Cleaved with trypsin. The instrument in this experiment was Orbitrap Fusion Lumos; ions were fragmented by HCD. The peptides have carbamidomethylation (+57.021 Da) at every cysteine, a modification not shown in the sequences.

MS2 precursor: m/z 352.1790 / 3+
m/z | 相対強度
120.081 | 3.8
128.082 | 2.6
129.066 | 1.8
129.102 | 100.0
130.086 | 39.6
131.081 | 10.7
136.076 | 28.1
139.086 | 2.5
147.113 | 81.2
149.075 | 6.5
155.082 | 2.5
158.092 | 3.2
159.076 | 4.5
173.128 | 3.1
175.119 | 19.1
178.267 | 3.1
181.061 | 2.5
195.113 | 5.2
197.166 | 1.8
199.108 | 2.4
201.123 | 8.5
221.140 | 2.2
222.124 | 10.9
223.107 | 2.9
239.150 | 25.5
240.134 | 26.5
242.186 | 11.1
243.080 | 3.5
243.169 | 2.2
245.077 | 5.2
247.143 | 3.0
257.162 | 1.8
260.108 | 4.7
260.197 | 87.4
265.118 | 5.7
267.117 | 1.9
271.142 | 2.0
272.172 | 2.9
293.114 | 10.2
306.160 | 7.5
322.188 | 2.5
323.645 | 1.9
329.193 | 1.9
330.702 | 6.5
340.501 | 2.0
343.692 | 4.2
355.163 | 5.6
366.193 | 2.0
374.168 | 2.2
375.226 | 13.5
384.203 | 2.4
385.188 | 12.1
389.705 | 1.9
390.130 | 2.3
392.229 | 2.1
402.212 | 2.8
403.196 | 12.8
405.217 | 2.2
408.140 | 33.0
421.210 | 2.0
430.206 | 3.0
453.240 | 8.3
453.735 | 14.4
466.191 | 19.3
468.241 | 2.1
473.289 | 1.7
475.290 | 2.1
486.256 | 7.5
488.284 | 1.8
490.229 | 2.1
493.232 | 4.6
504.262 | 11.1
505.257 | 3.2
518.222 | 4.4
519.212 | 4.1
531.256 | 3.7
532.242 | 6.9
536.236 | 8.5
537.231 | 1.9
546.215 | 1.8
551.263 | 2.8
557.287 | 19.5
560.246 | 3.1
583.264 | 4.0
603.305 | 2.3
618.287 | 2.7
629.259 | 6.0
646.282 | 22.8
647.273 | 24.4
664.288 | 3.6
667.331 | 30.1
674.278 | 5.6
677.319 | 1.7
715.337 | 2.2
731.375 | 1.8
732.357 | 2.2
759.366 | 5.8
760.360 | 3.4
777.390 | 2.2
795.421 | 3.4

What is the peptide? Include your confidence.
#1 MQKYEDIK (confidence 0.99)

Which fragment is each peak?
m/z 129.102: y1-H2O
m/z 130.086: y1-NH3
m/z 136.076: immonium Y
m/z 147.113: y1
m/z 242.186: y2-H2O
m/z 243.080: b2-NH3
m/z 243.169: y2-NH3
m/z 260.108: b2
m/z 260.197: y2
m/z 375.226: y3
m/z 389.705: y6-NH3(2+)
m/z 390.130: int YED-H2O
m/z 403.196: int KYE-H2O
m/z 408.140: int YED
m/z 421.210: int KYE
m/z 453.240: y7-H2O(2+)
m/z 453.735: y7-NH3(2+)
m/z 486.256: y4-H2O
m/z 504.262: y4
m/z 536.236: int KYED
m/z 551.263: b4
m/z 667.331: y5
m/z 795.421: y6

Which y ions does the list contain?
y1, y2, y3, y4, y5 and y6.

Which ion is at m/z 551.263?
m/z 551.263, ion b4, the first 4 residues (MQKY), charge 1+.